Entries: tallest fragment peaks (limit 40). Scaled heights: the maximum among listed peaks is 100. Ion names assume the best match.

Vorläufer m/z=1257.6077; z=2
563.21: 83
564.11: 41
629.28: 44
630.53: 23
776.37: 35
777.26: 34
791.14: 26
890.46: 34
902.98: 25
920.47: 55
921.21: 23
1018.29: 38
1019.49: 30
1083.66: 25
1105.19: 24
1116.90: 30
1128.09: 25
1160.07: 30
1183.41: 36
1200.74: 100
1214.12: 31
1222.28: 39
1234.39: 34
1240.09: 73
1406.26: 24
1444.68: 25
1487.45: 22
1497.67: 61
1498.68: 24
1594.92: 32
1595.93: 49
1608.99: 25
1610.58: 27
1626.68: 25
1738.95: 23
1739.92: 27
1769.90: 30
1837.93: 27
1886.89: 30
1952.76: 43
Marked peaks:
* 563.21 = y_4
* 791.14 = y_6 +ID
* 920.47 = y_7 +E
* 1738.95 = y_14
* 629.28 = b_4
* 776.37 = b_5 +F
* 1594.92 = b_12
* 1018.29 = b_7 or y_8-NH3
* 564.11 = y_4 13C
* 1739.92 = y_14 13C
Ranked matches: {"[TMT6plex]-AAQEFLESLNFDEIDEC[Carbamidomethyl]VR": "very likely"}
Modifications: a TMT 6/10/11-plex tag on the N-terminus and carbamidomethylation on C17 | Formula: C106[13C]4H169N26[15N]O38S | Monoisotopic mass: 2513.1947 Da | Precursor error: +2.4 ppm | Intensity explained: 28% | Bond coverage: 5 of 18 | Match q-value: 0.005 | Protein match: Unconventional myosin-X (MYO10, Q9HD67) | Location: 937-955 | Protein's organism: Homo sapiens | Neutral mass: 2513.201 Da

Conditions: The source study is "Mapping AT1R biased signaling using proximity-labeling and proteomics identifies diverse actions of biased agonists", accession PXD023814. Sample organism: Homo sapiens. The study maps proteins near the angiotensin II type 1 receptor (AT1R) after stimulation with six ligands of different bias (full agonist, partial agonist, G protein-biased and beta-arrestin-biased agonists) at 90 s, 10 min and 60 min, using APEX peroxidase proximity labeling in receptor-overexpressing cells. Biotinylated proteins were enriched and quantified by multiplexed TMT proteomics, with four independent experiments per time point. Conditions of this sample: material: cells (streptavidin-enriched proximity-labeled proteins); genotype: doxycycline-inducible AT1R-APEX overexpression; extract: biotin-streptavidin enrichment; method: TMT multiplexed labeling, Orbitrap. Proteolytic enzyme: trypsin. Peptide fragmentation: CID. The fragment scans are low resolution (about ±0.5 m/z).